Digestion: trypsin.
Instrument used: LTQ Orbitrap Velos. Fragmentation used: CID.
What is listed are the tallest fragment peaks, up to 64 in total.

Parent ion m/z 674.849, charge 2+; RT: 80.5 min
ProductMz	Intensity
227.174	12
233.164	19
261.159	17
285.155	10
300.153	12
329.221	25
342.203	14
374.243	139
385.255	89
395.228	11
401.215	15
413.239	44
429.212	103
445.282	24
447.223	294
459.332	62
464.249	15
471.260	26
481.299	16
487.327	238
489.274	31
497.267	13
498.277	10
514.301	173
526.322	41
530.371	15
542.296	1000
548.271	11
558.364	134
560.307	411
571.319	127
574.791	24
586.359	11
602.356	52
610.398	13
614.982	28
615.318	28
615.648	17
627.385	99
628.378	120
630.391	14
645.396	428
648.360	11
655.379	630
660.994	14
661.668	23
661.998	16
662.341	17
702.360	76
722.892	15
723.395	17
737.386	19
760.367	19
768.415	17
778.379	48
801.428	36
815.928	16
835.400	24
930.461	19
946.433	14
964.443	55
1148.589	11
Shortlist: {"ISFAEVMGEPLR": "90%"}
PTMs: none
Formula: C60H97N15O18S
Theoretical neutral mass: 1347.6857 Da
Intensity explained: 15%
Backbone bonds with an ion: 7 of 11
Order not fixed by the main ion series: I1-S2, F3-A4, P10-R12
Marked peaks:
385.255: y3
401.215: y7 2+
497.267: y4-NH3
514.301: y4
548.271: b5
571.319: y5
574.791: y10 2+
702.360: y6
760.367: b7-H2O
778.379: b7
801.428: y7
835.400: b8
930.461: y8
946.433: b9-H2O
964.443: b9